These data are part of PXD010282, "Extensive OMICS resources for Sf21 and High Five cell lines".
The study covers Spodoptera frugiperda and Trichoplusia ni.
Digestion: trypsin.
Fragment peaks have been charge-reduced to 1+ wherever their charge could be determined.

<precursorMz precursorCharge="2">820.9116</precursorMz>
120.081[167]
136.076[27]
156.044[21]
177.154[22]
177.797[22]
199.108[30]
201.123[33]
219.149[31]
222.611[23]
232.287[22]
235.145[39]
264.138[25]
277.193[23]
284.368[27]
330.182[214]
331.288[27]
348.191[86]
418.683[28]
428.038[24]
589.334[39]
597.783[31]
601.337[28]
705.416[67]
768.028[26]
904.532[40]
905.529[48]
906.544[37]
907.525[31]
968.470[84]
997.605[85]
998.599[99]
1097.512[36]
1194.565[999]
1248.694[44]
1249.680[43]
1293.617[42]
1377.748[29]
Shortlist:
1) ISFVPEYTN[+0.9840]EVVSR | 85%
Formula: C74H113N17O25
Mass error: -0.4 ppm
Explained intensity: 65%
Backbone bonds with an ion: 6 of 13
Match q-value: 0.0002
Species: Trichoplusia ni
Precursor neutral mass: 1639.809 Da
Residues the ladder does not order: I1-S2, Y7-N9, E10-R14
Peak identities: imm F = 120.081; imm Y = 136.076; b2 = 201.123; b3-H2O = 330.182; b3 = 348.191; y5 = 589.334; y10 2+ = 597.783; y8 = 968.470; y9 = 1097.512; y10 = 1194.565; y11 = 1293.617